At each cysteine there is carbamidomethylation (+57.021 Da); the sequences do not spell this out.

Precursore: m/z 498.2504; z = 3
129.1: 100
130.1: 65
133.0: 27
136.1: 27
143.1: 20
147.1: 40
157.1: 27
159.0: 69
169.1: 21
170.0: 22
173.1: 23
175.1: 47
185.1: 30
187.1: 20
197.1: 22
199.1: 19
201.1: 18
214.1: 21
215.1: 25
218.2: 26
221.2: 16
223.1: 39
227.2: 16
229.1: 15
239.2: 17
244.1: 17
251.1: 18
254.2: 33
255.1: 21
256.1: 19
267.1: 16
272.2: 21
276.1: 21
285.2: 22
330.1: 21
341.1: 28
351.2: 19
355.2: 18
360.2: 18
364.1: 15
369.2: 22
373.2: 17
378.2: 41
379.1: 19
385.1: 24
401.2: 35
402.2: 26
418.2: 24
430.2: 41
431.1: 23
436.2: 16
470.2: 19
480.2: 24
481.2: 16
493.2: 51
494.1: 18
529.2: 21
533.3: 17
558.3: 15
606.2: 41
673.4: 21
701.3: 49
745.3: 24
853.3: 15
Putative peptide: RPFKGDWLDCAK (99%)
Calculated mass: 1491.7293 Da | Bond coverage: 9 of 11 | Protein match: ATP-dependent 6-phosphofructokinase isozyme 1 (pfkA, P0A797) | Protein positions: 306-317 | Observed mass: 1491.729 Da | Order not fixed by the main ion series: R1-P2, G5-D6
Fragment matches: 129.1 a1 or y1-H2O | 159.0 Imm-W | 493.2 y4 | 701.3 b6 | 606.2 y5 | 378.2 y3 | 147.1 y1 | 401.2 b3 | 254.2 b2 | 218.2 y2 | 529.2 b4 | 351.2 b6++ | 494.1 y4 13C | 360.2 y3-H2O | 558.3 b9++

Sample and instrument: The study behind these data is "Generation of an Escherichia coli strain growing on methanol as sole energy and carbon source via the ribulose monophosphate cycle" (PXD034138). Source species: Escherichia coli. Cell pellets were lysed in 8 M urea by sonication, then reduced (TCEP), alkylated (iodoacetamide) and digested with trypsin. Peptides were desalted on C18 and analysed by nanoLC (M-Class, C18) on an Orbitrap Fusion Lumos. Sample details: material: cells. Protein cleavage by trypsin. What were the spectra measured on? Orbitrap Fusion Lumos. Fragments were measured at unit resolution, so match them within 0.5 m/z.